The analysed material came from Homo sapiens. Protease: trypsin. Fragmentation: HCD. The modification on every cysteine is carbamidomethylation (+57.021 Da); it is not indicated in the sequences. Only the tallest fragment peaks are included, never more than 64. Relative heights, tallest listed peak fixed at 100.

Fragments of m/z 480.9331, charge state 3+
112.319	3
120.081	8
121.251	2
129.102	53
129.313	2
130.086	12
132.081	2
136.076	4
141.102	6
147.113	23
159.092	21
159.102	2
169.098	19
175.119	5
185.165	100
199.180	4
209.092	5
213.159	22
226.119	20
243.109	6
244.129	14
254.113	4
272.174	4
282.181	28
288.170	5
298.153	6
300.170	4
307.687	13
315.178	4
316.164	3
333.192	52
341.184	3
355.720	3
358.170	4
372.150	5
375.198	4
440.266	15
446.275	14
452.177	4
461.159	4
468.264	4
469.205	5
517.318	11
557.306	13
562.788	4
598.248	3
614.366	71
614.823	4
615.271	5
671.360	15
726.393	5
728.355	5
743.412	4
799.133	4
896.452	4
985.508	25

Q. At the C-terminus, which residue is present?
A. K (lysine).

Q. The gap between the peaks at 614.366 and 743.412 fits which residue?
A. The gap comes to 129.046. The residue that fits is glutamate (E), residue mass 129.043.

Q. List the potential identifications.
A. VLDKNQEPALWK
Conf.: 99%

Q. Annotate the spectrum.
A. 185.165: a2 | 614.366: y5 | 129.102: y1-H2O | 333.192: y2 | 282.181: internal PAL | 985.508: y8 | 147.113: y1 | 213.159: b2 | 159.092: Imm-W | 169.098: internal PA | 671.360: y11^2+ | 446.275: y3 | 244.129: internal DK | 307.687: y5^2+ | 557.306: y9^2+ | 130.086: y1-NH3 | 517.318: y4 | 141.102: internal PA-CO | 243.109: internal NQ | 469.205: internal NQEP | 372.150: internal NQE | 743.412: y6 | 614.823: y10^2+ | 272.174: internal LW-CO | 358.170: internal DKN | 300.170: internal LW | 341.184: b6-NH3^2+ | 316.164: y2-NH3